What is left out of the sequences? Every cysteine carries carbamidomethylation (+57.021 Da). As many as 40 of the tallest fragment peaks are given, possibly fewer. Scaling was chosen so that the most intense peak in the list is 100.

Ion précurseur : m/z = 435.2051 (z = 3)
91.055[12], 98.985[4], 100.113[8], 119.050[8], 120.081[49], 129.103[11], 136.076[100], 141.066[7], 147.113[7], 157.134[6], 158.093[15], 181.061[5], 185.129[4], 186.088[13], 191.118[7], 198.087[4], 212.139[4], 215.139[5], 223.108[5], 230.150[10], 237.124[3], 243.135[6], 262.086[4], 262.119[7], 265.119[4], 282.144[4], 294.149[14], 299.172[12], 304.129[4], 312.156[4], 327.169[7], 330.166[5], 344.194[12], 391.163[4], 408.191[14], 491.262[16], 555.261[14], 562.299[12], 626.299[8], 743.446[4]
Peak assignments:
147.113 y1+
294.149 y2+
408.191 y3+
555.261 y4+
626.299 y5+
186.088 b2+
299.172 b3+
129.103 y1-H2O+
230.150 y2-CH4SO+
344.194 y3-CH4SO+
391.163 y3-NH3+
491.262 y4-CH4SO+
562.299 y5-CH4SO+
282.144 b3-NH3+
158.093 a2+
157.134 internal AL-CO
185.129 internal AL
215.139 internal LE-CO
243.135 internal LE
262.086 internal NM(ox)
262.119 internal FN
312.156 internal LES-H2O
330.166 internal LES
120.081 immonium F
136.076 immonium Y
Candidate: NALESYAFNM(ox)K (near certain)
Modifications: oxidation on M10
Monoisotopic mass: 1302.5914 Da
Mass error: +1.6 ppm
Intensity explained: 81%
Bond coverage: 7 of 10
Order taken from the database: N1-A2, E4-Y6

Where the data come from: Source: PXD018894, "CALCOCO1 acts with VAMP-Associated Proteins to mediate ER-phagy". Species: Homo sapiens. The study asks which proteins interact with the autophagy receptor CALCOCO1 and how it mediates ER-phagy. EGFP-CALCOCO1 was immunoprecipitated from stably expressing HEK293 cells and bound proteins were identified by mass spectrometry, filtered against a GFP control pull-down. The sample: strain: Flp-In T-REx HEK293; material: cell lysate; genotype: stable expression of EGFP-CALCOCO1; treatment: bait: EGFP-CALCOCO1; extract: GFP immunoprecipitate. The protease here was trypsin. Spectra were acquired by HCD fragmentation; the instrument was Q Exactive.